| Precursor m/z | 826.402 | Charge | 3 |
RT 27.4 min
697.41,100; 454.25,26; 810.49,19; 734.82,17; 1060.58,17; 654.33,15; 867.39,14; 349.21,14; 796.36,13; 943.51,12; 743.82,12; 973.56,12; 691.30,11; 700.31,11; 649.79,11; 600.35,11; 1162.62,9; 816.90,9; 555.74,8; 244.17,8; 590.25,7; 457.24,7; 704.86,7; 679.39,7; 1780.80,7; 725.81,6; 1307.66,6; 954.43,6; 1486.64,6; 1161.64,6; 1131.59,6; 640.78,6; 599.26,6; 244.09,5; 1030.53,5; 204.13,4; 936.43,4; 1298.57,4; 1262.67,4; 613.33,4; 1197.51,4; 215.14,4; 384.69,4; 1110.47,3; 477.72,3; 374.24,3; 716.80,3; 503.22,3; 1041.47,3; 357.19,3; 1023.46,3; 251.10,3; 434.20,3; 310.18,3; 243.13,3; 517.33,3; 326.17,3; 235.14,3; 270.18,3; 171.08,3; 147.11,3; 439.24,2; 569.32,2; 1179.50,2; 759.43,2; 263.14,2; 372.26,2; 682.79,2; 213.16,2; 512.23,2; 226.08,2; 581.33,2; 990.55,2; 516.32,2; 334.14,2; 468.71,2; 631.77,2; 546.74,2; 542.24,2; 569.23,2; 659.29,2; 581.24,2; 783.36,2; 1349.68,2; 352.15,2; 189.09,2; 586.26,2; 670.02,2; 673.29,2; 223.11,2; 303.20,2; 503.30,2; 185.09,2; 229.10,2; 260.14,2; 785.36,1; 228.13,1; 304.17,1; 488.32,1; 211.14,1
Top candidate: DQTSHQVASSSSTTSYLPPMKPK
Confidence: near certain
Intensity explained: 64% | Bonds covered: 17 of 22 | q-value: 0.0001 | Measured neutral mass: 2476.184 Da | Order not fixed by the main ion series: D1-Q2, T3-H5, Q6-V7
Annotation: y1 147.11, internal TS-H2O 171.08, internal TS 189.09, internal LP 211.14, internal SY-CO 223.11, b2-H2O 226.08, internal QV 228.13, internal PM 229.10, b2 244.09, y2 244.17, internal SY 251.10, internal MK 260.14, internal TSY-H2O 334.14, y6^2 349.21, internal TSY 352.15, internal PMK 357.19, y3 372.26, b8^2 434.20, internal LPPM 439.24, internal PPMK 454.25, b9-H2O^2 468.71, b9^2 477.72, y4 503.30, b10-H2O^2 512.23, b11-H2O^2 555.74, b5 569.23, y10^2 581.33, b12-H2O^2 599.26, y5 600.35, b13-H2O^2 649.79, y6 697.41, b14-H2O^2 700.31, b15-H2O^2 743.82, b7 796.36, y7 810.49, b8 867.39, b9-H2O 936.43, b9 954.43, y8 973.56, b10-H2O 1023.46, b10 1041.47, y9 1060.58, b11-H2O 1110.47, y10 1161.64, b12-H2O 1197.51, y11 1262.67, b13-H2O 1298.57, b15-H2O 1486.64, b17 1780.80

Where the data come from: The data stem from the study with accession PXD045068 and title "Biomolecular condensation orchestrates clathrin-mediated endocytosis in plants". Source species: Arabidopsis thaliana. Recorded for this sample: strain: PSB-D; material: cell suspension culture. Enzyme: trypsin. Instrument | Q Exactive.